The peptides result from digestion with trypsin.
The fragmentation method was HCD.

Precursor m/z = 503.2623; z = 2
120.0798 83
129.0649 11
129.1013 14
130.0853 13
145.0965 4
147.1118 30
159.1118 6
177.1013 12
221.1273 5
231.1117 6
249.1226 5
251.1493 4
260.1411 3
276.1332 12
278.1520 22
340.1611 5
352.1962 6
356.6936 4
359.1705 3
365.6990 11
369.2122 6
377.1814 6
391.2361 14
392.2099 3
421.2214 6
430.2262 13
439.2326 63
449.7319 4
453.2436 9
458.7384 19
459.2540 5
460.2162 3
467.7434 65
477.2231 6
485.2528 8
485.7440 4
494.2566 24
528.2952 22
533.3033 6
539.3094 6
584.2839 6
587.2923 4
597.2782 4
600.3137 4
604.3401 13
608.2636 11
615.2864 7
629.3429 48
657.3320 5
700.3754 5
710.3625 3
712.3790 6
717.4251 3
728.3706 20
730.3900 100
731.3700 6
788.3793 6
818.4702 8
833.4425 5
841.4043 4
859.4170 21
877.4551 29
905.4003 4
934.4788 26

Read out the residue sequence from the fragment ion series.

The precursor ion (m/z 503.2623, charge 2+) has a neutral mass of 1004.510 Da.

y ladder from the C-terminus, baseline water + proton = 19.018:
y1 147.1118: +128.0940 = K
y2 278.1520: +131.0402 = M
y3 391.2361: +113.0841 = L/I
y4 528.2952: +137.0591 = H
y5 629.3429: +101.0477 = T
y6 730.3900: +101.0471 = T
y7 877.4551: +147.0651 = F
y8 934.4788: +57.0237 = G
Last y -> MH+ (whole peptide): 71.04 = A

Start at 1.007 (a proton) and follow the b series from the N-terminus:
b 129.0649: +128.0576 = a gap that may be Q, or A + G (this step gives no order)
b 276.1332: +147.0683 = F
b 377.1814: +101.0482 = T
b 615.2864: +238.1050 = a gap that may be H + T (this step gives no order)
b 728.3706: +113.0842 = L/I
b 859.4170: +131.0464 = M
Gap between the last b ion and the whole peptide (MH+, less water): 128.09 = K

Matched to AGFTTHLMK, 1004.511 Da calc. The ladders do not distinguish L from I.

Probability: 0.99
Fragment assignments: 120.0798 -> immonium F, 129.0649 -> b2+, 129.1013 -> y1-H2O+, 130.0853 -> y1-NH3+, 147.1118 -> y1+, 221.1273 -> int FT-CO, 231.1117 -> int FT-H2O, 249.1226 -> int FT, 251.1493 -> int HL, 260.1411 -> y2-H2O+, 276.1332 -> b3+, 278.1520 -> y2+, 340.1611 -> int TTH, 352.1962 -> int THL, 356.6936 -> y6-H2O++, 359.1705 -> b4-H2O+, 365.6990 -> y6++, 377.1814 -> b4+, 391.2361 -> y3+, 430.2262 -> y7-H2O++, 439.2326 -> y7++, 453.2436 -> int TTHL, 458.7384 -> y8-H2O++, 460.2162 -> b5-H2O+, 467.7434 -> y8++, 494.2566 -> precursor-H2O++, 528.2952 -> y4+, 587.2923 -> a6+, 597.2782 -> b6-H2O+, 615.2864 -> b6+, 629.3429 -> y5+, 700.3754 -> a7+, 710.3625 -> b7-H2O+, 712.3790 -> y6-H2O+, 728.3706 -> b7+, 730.3900 -> y6+, 841.4043 -> b8-H2O+, 859.4170 -> b8+, 877.4551 -> y7+, 934.4788 -> y8+